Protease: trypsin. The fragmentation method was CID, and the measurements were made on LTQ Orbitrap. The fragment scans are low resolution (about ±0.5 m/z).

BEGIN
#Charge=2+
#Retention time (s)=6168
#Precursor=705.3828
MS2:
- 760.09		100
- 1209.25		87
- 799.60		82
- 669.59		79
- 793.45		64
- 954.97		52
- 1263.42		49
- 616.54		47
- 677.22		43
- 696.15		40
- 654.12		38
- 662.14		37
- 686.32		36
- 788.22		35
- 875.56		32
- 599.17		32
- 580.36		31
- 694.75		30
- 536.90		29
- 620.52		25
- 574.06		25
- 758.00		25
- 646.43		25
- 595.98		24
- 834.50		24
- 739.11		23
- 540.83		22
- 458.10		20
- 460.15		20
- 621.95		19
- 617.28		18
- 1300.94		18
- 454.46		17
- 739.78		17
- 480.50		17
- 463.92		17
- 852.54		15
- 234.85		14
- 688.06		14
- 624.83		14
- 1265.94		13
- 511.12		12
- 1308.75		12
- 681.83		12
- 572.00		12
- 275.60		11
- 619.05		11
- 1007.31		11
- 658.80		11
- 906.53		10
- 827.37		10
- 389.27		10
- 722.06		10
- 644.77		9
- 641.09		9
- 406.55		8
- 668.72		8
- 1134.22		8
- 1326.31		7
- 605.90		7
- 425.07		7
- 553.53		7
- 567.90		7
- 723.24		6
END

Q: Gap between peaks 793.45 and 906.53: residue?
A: The gap equals 113.08 and corresponds to leucine or isoleucine (L/I), which has a residue mass of 113.08.

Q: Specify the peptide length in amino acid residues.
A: Its length is 12 residues.

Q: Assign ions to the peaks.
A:
1209.25 → y10
793.45 → y6
1263.42 → b11
696.15 → precursor-H2O(2+)
599.17 → b6-H2O
646.43 → y5
617.28 → b6
1308.75 → y11
1007.31 → y8
906.53 → y7
389.27 → y3

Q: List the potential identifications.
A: TVTTTLFEQIEK
Assignment confidence: near certain, 99%

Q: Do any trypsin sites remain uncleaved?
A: Zero missed sites.

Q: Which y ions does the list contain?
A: y3, y5, y6, y7, y8, y10 and y11.

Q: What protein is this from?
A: GatB/YqeY domain-containing protein (Defa_13260, A0ABQ0E7U5), residues 2 to 13.